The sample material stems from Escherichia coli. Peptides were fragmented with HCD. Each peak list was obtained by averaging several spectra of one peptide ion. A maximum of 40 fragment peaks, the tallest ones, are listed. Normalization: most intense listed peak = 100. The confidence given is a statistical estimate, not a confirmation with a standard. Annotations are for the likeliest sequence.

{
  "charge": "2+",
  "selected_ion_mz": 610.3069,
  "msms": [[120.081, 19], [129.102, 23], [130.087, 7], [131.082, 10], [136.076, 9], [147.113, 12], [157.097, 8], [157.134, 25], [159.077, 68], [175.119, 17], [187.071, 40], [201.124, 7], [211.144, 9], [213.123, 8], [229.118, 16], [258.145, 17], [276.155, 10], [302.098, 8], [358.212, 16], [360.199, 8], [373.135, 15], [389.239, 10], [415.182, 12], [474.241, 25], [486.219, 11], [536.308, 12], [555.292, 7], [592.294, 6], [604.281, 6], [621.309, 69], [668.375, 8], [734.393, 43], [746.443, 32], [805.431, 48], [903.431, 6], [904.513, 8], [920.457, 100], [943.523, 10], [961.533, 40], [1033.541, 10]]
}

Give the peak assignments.
920.457: y8 | 621.309: y5 | 159.077: a2 | 805.431: y7 | 734.393: y6 | 187.071: b2 | 474.241: y4 | 120.081: F immonium | 175.119: y1 | 229.118: ID internal | 415.182: b4 | 486.219: b5 | 1033.541: y9 | 360.199: y3 | 201.124: ID-CO internal | 903.431: y8-NH3 | 604.281: y5-NH3

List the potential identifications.
- DAIDALFNANR	99%

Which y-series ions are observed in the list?
y1, y3, y4, y5, y6, y7, y8 and y9.

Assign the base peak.
That peak, m/z 920.457, is y8: the last 8 residues (DALFNANR), charge 1+.

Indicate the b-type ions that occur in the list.
b2, b4 and b5.

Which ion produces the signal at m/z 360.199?
You are looking at y3 at m/z 360.199, which corresponds to the last 3 residues (ANR), charge 1+.